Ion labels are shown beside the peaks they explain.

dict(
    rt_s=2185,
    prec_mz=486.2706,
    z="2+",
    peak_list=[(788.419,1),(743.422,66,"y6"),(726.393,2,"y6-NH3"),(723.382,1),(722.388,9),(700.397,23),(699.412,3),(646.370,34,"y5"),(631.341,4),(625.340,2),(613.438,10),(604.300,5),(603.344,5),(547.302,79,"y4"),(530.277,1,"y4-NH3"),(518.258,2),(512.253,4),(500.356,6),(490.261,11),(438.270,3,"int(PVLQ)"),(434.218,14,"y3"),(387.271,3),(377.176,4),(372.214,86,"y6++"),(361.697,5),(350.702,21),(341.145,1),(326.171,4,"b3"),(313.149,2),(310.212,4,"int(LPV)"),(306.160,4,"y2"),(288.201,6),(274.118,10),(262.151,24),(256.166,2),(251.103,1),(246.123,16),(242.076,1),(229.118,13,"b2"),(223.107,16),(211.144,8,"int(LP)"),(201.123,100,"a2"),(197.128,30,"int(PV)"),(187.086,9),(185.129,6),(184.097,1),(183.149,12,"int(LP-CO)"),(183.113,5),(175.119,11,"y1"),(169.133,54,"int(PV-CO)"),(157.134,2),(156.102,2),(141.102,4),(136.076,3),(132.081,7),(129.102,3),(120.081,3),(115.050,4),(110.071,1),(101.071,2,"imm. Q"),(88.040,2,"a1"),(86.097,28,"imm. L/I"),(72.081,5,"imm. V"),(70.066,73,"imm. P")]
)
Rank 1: DLPVLQMR
Certainty: confident, 99%
Modifications: none
Formula: C42H74N12O12S
Calculated mass: 970.5270 Da
Protein: Coatomer subunit alpha (NEZAVI_LOCUS3146, A0A9P0H3A2)
Species: Nezara viridula
Residues whose order the peaks leave open: D1-L2

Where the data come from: The sample originates from Nezara viridula. Recorded for this sample: material: salivary glands; sex and stage: mature female; extract: soluble protein extract, trypsin digest. Digestion protease: trypsin. The instrument was Q Exactive Plus.